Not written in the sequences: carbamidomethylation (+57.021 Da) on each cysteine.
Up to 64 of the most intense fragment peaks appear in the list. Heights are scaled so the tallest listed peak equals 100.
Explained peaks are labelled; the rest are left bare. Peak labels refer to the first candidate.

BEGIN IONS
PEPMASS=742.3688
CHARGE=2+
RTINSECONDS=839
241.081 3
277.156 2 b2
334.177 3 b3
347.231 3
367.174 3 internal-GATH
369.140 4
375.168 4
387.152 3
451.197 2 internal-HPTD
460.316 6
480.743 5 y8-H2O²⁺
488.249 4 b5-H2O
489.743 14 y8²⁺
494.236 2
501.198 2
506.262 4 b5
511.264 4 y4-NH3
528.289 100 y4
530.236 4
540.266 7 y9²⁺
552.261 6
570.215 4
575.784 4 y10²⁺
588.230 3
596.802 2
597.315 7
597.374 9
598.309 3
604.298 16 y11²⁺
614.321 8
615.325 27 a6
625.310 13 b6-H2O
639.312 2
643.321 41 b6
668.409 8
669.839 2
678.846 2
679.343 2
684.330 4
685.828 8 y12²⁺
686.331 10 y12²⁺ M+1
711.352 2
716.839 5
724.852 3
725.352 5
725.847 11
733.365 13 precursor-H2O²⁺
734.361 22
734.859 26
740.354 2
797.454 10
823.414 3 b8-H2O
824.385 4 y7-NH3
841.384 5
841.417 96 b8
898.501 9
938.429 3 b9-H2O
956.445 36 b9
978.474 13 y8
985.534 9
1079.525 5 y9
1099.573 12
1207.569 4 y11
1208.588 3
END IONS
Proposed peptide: IYGATHPTDPQQR
Probability correct: 99%
Modified residues: none | Precursor mass error: +1.0 ppm | Bond coverage: 8 of 12 | Source protein: Maltose/galactoside acetyltransferase domain-containing protein (XAT740_LOCUS9034, A0A814B085) | Residues the ladder does not order: P7-T8, P10-R13
Another precursor seems to contribute: EEQNSTEAHLTVK, charge 2, m/z 743.36; its peaks: y3 347.231, b3 387.152, y4 460.316, b4 501.198, b5 588.230, y5 597.374, y6 668.409, y7 797.454, y8 898.501, y9 985.534, y10 1099.573

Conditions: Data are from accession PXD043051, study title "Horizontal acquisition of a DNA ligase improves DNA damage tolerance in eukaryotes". Sample: Adineta vaga. The sample: material: whole animal soluble protein extract. The protease here was trypsin. Instrument = timsTOF Pro.